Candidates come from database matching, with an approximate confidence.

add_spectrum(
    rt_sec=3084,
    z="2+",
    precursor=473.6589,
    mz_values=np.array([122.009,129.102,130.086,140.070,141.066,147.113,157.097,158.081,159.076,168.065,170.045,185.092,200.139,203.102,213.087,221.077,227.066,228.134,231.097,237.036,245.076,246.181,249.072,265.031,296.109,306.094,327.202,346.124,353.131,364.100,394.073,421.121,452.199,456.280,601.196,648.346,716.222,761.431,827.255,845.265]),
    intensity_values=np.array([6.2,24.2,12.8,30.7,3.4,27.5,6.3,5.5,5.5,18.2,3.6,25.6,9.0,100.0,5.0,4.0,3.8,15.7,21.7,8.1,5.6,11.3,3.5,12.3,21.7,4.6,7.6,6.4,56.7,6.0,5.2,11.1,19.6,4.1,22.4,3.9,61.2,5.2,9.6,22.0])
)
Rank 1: TEDC(+45.99)VGC(+45.99)K - near certain
Modifications: methylthio (MMTS) blocking on C4 and methylthio (MMTS) blocking on C7
Chemical formula: C34H59N9O14S4
Intensity explained: 76%
Backbone bonds with an ion: 7 of 7
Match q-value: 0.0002
Protein: Photosystem I iron-sulfur center (psaC, P06251)
Position in protein: 45-52
Observed mass: 945.303 Da
Order taken from the database: none
Fragment ions: 147.11 y1, 296.11 y2, 353.13 y3, 452.20 y4, 601.20 y5, 716.22 y6, 845.27 y7, 231.10 b2, 346.12 b3, 129.10 y1-H2O, 130.09 y1-NH3, 827.26 y7-H2O, 213.09 b2-H2O, 203.10 a2, 157.10 int. VG, 221.08 int. C(+45.99)V-CO, 227.07 int. ED-H2O, 237.04 int. DC(+45.99)-CO, 245.08 int. ED, 249.07 int. C(+45.99)V, 265.03 int. DC(+45.99), 306.09 int. C(+45.99)VG, 364.10 int. DC(+45.99)V, 394.07 int. EDC(+45.99), 421.12 int. DC(+45.99)VG

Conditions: Organism of origin: Marchantia polymorpha. The peptides result from digestion with trypsin. Spectra from Orbitrap Exploris 480, fragmentation method HCD.